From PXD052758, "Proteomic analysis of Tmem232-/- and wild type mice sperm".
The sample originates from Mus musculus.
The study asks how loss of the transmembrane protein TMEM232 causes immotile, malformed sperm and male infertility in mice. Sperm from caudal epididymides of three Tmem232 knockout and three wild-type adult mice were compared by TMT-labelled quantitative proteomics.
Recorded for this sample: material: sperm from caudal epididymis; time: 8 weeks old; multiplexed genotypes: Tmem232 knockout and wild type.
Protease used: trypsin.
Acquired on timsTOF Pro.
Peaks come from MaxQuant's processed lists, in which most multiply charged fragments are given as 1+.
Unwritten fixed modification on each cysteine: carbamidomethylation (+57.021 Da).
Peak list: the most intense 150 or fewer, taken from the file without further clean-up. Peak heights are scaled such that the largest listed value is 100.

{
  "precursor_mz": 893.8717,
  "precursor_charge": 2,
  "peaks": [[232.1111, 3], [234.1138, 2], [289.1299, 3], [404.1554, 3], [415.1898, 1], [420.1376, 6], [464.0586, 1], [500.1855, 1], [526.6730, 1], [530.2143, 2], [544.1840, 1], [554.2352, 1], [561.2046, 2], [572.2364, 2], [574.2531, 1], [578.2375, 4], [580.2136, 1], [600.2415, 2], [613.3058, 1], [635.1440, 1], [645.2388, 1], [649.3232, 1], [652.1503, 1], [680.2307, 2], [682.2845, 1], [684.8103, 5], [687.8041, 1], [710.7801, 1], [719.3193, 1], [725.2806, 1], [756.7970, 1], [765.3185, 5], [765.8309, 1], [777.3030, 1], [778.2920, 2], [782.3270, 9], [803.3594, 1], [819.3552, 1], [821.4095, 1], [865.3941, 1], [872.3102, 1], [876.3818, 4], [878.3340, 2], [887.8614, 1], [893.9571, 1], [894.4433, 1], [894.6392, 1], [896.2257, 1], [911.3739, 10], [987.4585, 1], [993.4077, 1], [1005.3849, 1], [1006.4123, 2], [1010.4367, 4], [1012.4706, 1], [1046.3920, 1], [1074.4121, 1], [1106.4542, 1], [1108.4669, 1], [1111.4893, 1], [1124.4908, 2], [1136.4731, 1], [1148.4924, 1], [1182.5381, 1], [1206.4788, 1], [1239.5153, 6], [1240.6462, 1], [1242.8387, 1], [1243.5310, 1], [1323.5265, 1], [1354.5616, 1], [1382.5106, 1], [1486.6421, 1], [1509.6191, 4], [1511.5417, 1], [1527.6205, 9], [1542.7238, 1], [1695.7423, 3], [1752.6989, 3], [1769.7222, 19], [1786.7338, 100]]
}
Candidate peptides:
- CVCKDNVEGFNCER	99%
Modified residues: only the fixed ones
Calculated monoisotopic mass: 1785.7233 Da
Precursor error: +3.1 ppm
From protein: Laminin subunit gamma-1 (Lamc1, P02468)
Location: 461-474
Neutral mass: 1785.729 Da
Residues whose order the peaks leave open: C1-V2, G9-F10, C12-R14
Assignments: 1786.7338 is precursor | 911.3739 is y7 | 1527.6205 is y12 | 782.3270 is y6 | 1239.5153 is y10 | 420.1376 is b3 | 1010.4367 is y8 | 876.3818 is b7 | 578.2375 is y4 | 1509.6191 is y12-H2O | 232.1111 is a2 | 530.2143 is b4-H2O | 561.2046 is y4-NH3 | 1124.4908 is y9 | 777.3030 is b6 | 645.2388 is b5-H2O | 554.2352 is y9-NH3^2 | 993.4077 is y8-NH3 | 1106.4542 is y9-H2O | 1323.5265 is b11